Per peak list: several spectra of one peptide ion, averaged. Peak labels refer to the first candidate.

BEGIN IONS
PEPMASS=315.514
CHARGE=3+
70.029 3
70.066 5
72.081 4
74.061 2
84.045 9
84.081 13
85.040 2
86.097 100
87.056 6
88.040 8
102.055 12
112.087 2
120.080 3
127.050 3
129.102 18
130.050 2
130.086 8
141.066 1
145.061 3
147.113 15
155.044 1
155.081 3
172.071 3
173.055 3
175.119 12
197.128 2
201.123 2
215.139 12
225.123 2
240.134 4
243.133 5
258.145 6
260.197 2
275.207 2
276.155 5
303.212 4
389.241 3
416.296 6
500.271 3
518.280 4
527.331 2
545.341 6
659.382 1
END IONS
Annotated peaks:
74.061  y1^2
84.045  imm. E-18
84.081  imm. K-17
86.097  imm. L/I
87.056  imm. N
102.055  a1
112.087  imm. R-17
129.102  y1-18
130.086  y1-17
147.113  y1
215.139  int EL-28
225.123  int EL-18
243.133  int EL
303.212  y2
416.296  y3
527.331  y4-18
545.341  y4
659.382  y5
Call: ERNELRK (probable); or ERNRELK (unlikely)
The fragments do not clearly separate these candidates.
Chemical formula: C38H69N15O13
Share of listed intensity explained: 72%
Bond coverage: 5 of 6

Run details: Species of origin: Mus musculus. Fragmentation mode: HCD.